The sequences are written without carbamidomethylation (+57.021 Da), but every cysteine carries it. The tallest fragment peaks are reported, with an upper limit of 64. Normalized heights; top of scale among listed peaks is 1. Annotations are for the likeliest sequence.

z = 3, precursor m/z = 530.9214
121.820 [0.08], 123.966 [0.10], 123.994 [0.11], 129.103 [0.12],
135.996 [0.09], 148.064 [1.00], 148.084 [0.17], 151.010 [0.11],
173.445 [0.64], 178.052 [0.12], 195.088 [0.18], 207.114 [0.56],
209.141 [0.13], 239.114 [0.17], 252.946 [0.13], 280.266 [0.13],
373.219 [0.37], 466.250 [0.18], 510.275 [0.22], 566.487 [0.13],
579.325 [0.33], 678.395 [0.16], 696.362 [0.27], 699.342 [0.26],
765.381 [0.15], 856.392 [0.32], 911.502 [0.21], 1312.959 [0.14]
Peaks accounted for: 207.114 a2, 373.219 y3, 510.275 y4, 696.362 y5, 856.392 y6
Top hit: SFQATSLCWHPTR (90%)
Explained intensity: 26% | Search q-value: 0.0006 | Protein's organism: Mus musculus | Neutral mass: 1589.742 Da | Stretches of unproven order: S1-L7, P11-R13

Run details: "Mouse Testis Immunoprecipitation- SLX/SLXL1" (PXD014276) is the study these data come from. The sample is from Mus musculus. Recorded for this sample: material: testis lysate; treatment: SLX/SLXL1 antibody immunoprecipitation. Proteolysis: trypsin. Ion dissociation was performed by HCD.